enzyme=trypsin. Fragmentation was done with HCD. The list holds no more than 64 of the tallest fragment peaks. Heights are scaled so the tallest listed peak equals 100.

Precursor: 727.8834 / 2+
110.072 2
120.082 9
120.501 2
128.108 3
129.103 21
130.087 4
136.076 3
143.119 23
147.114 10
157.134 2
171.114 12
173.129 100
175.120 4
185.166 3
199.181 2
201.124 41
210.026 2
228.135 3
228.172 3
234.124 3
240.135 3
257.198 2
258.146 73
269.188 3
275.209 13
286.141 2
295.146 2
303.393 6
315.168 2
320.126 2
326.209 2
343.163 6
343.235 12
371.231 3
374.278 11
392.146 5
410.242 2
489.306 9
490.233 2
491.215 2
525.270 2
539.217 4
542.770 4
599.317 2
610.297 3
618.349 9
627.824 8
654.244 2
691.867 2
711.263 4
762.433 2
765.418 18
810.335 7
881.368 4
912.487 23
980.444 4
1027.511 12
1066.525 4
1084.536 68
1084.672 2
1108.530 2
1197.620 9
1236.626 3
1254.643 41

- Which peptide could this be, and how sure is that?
  1) SLGLGDFFEDVKK [secure]

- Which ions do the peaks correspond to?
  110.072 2 none
120.082 9 Imm-F
120.501 2 none
128.108 3 none
129.103 21 y1-H2O+
130.087 4 y1-NH3+
136.076 3 none
143.119 23 int. LG-CO
147.114 10 y1+
157.134 2 none
171.114 12 int. LG
173.129 100 a2+
175.120 4 none
185.166 3 none
199.181 2 none
201.124 41 b2+
210.026 2 none
228.135 3 int. GLG
228.172 3 int. VK
234.124 3 none
240.135 3 b3-H2O+
257.198 2 y2-H2O+
258.146 73 b3+
269.188 3 none
275.209 13 y2+
286.141 2 int. LGD
295.146 2 int. FF
303.393 6 none
315.168 2 none
320.126 2 int. GDF
326.209 2 none
343.163 6 int. GLGD
343.235 12 a4+
371.231 3 b4+
374.278 11 y3+
392.146 5 int. FED
410.242 2 b5-H2O+
489.306 9 y4+
490.233 2 none
491.215 2 int. FEDV
525.270 2 b6-H2O+
539.217 4 int. DFFE
542.770 4 y9++
599.317 2 y10++
610.297 3 none
618.349 9 y5+
627.824 8 y11++
654.244 2 none
691.867 2 none
711.263 4 none
762.433 2 none
765.418 18 y6+
810.335 7 none
881.368 4 none
912.487 23 y7+
980.444 4 none
1027.511 12 y8+
1066.525 4 y9-H2O+
1084.536 68 y9+
1084.672 2 none
1108.530 2 none
1197.620 9 y10+
1236.626 3 y11-H2O+
1254.643 41 y11+